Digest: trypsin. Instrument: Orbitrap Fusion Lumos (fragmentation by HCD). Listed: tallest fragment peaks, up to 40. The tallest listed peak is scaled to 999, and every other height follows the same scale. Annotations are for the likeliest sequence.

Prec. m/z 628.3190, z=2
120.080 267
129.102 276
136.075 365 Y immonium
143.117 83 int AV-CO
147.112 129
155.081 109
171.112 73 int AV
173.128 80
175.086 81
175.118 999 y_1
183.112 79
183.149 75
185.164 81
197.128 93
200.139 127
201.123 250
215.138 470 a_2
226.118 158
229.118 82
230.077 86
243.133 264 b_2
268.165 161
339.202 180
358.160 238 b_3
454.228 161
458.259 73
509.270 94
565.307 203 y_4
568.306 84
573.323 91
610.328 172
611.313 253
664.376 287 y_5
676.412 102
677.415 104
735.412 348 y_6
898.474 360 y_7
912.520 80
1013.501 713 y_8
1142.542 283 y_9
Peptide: IEDYAVNYLR
Estimated confidence: 99%
Calculated monoisotopic mass: 1254.6245 Da; Matched intensity: 57%; Bonds covered: 7 of 9